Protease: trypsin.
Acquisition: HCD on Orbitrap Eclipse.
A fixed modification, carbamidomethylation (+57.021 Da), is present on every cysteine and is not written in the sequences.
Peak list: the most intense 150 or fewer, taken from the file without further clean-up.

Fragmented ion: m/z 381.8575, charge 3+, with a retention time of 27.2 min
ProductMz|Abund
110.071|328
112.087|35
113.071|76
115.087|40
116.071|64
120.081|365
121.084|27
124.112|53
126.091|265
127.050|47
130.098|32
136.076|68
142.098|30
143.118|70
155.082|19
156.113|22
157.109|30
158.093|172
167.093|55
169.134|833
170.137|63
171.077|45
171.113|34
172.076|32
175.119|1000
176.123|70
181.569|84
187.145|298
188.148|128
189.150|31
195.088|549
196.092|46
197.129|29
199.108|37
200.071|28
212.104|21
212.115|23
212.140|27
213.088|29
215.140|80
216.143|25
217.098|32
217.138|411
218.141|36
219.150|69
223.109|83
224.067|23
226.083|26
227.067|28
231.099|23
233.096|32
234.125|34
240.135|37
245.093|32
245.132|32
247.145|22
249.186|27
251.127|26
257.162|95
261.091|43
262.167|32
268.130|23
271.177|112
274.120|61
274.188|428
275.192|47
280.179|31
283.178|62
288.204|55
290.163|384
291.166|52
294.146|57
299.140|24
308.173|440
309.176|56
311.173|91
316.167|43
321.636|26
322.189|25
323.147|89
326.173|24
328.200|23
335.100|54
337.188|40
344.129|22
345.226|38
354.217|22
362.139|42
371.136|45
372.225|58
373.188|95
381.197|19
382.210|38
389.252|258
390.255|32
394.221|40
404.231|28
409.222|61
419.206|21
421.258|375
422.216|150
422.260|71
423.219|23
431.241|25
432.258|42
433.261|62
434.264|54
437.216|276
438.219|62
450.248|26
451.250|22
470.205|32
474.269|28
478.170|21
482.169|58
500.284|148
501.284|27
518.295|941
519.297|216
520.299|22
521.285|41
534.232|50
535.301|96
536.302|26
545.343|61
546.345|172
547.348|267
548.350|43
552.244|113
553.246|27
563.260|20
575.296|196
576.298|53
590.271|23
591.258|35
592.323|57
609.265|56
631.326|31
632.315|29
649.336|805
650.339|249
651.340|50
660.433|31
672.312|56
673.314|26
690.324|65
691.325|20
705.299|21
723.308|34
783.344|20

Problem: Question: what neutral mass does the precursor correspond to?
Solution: 1142.551 Da; that is (m/z − 1.00728) times 3.

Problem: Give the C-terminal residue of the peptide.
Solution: Arginine [R].

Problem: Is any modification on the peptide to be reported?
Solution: No modification to report.

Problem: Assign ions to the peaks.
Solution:
110.07 → imm. H
112.09 → imm. R-NH3
120.08 → imm. F
121.08 → imm. F isotope
143.12 → GL-CO internal
157.11 → y1-H2O
158.09 → y1-NH3
167.09 → a2
171.11 → GL internal
175.12 → y1
176.12 → y1 isotope
195.09 → b2
196.09 → b2 isotope
219.15 → FV-CO internal
247.15 → FV internal
257.16 → y2-NH3
274.19 → y2
275.19 → y2 isotope
280.18 → a3
290.16 → b3-H2O
291.17 → b3-H2O isotope
308.17 → b3
309.18 → b3 isotope
404.23 → y3-NH3
409.22 → a4
419.21 → b4-H2O
421.26 → y3
422.26 → y3 isotope
437.22 → b4
438.22 → b4 isotope
534.23 → b5-H2O
535.30 → y4
536.30 → y4 isotope
552.24 → b5
553.25 → b5 isotope
575.30 → y5-NH3
576.30 → y5-NH3 isotope
591.26 → b6-H2O
592.32 → y5
609.27 → b6
690.32 → y6-NH3
691.33 → y6-NH3 isotope
705.30 → b7-H2O
723.31 → b7

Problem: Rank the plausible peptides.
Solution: HGLEDGNFVR - very strong, 99%

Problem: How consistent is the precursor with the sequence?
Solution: Calculated m/z 381.8562 implies an error of +3.3 ppm.

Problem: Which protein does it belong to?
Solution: Ubiquitin-activating enzyme E1 1 (UBA1, P22515), residues 203 to 212.

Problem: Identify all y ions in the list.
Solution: y1, y2, y3, y4 and y5.

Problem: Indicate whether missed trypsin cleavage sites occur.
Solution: Missed cleavages: none.